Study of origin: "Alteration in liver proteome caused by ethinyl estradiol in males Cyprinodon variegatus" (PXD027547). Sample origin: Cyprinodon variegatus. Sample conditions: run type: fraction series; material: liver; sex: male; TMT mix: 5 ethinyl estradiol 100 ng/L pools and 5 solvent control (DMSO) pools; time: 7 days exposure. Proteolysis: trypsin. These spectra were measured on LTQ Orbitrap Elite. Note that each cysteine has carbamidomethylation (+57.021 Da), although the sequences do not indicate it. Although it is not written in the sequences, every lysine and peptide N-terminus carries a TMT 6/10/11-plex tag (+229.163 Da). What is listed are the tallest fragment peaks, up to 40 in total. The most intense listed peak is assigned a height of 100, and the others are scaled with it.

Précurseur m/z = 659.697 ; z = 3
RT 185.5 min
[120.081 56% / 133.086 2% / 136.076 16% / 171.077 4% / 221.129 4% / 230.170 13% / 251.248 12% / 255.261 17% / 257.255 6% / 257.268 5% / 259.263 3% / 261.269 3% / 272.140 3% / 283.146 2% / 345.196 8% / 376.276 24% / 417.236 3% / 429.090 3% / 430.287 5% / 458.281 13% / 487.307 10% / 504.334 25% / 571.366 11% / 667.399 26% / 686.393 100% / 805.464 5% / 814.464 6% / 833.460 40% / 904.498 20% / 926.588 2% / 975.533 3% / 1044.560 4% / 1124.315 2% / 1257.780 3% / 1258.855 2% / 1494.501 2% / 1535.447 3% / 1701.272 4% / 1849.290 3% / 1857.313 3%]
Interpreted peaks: 376.276 is y1, 504.334 is y2, 667.399 is y3, 814.464 is y4, 345.196 is b1, 458.281 is b2, 571.366 is b3, 686.393 is b4, 833.460 is b5, 904.498 is b6, 975.533 is b7, 487.307 is y2-17, 1044.560 is b8-18, 430.287 is a2, 805.464 is a5, 120.081 is immonium F, 136.076 is immonium Y, 230.170 is intact tag
Possible peptides:
  DLLDFAASTFYQK (confidence 99%)
Mods: only the fixed ones; Calculated monoisotopic mass: 1976.0661 Da; Explained intensity: 81%; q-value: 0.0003